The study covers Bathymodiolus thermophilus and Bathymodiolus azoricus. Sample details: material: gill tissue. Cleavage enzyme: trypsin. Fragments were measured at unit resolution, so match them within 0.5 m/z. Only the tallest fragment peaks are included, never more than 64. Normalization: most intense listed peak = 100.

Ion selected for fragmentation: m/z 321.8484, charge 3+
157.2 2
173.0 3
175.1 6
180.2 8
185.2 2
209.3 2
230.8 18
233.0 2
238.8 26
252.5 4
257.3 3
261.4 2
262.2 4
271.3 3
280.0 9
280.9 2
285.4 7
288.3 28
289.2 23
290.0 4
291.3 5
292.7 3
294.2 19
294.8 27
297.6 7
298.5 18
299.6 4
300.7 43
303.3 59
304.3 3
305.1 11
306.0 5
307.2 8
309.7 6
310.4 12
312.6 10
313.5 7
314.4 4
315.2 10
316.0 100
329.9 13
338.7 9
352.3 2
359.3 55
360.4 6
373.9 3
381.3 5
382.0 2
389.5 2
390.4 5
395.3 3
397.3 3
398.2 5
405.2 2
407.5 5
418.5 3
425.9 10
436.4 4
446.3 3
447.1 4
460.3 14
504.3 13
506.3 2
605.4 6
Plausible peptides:
1) M[Oxidation]KEVTALR: probable
Modifications: oxidation on M1
Formula: C40H74N12O13S
Share of listed intensity explained: 51%
Observed mass: 962.523 Da
Ion assignments:
- 175.1: y1
- 180.2: y3(2+)
- 230.8: y4(2+)
- 288.3: y2
- 294.2: b5-H2O(2+)
- 303.3: b5(2+)
- 316.0: parent-H2O(3+)
- 329.9: b6-H2O(2+)
- 338.7: b6(2+)
- 359.3: y3
- 360.4: y3 M+1
- 405.2: b3
- 460.3: y4
- 504.3: b4
- 605.4: b5